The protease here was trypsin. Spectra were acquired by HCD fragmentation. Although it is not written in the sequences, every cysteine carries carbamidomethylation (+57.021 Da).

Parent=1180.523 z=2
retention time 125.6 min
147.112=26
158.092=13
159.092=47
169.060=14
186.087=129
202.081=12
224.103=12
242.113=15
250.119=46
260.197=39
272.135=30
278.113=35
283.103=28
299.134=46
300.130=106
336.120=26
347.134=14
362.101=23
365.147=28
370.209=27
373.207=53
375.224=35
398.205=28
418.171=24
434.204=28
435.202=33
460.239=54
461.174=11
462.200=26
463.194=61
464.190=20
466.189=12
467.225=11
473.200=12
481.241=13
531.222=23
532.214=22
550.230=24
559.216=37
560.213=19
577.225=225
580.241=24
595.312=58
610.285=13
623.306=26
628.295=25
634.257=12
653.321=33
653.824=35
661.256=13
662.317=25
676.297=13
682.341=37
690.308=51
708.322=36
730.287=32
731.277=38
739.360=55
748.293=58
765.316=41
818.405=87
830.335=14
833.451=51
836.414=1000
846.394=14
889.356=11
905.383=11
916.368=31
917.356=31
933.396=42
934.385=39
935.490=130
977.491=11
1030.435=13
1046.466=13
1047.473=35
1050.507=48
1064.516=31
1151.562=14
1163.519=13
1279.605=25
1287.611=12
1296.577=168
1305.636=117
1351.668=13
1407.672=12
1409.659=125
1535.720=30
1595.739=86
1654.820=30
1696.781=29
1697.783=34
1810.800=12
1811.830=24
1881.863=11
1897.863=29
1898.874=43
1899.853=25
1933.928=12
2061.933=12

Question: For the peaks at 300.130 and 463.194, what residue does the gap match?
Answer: The gap comes to 163.064. The residue that fits is tyrosine (Y), residue mass 163.063.

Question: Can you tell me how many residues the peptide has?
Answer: It has 21 residues.

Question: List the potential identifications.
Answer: NANYSNTWIDMDVPGSGYDLK [fairly confident]

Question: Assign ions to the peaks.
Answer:
y1+	147.112
a2+	158.092
imm(W)	159.092
b2-NH3+	169.060
b2+	186.087
internal SN	202.081
internal PGS-H2O	224.103
internal PGS	242.113
internal NY-CO	250.119
y2+	260.197
a3+	272.135
internal NY	278.113
b3-NH3+	283.103
internal PGSG	299.134
b3+	300.130
internal GYD	336.120
internal NYS-H2O	347.134
internal DMD	362.101
internal NYS	365.147
y3+	375.224
internal PGSGY	462.200
b4+	463.194
internal YSNT	466.189
b5-H2O+	532.214
b5+	550.230
internal PGSGYD	577.225
y5+	595.312
y6+	682.341
y7+	739.360
b7-NH3+	748.293
b7+	765.316
y8-H2O+	818.405
y8+	836.414
y9+	935.490
b9-H2O+	1046.466
y10+	1050.507
y12+	1296.577
y13+	1409.659
y14+	1595.739
y15+	1696.781
y15+ iso1	1697.783
y17+	1897.863
y17+ iso1	1898.874

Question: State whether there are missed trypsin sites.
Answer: None were missed.

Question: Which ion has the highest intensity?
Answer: The peak at m/z 836.414 is the ion y8+, which here means the last 8 residues (PGSGYDLK), charge 1+.

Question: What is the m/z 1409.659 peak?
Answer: m/z 1409.659 = y13+; the last 13 residues (IDMDVPGSGYDLK), charge 1+.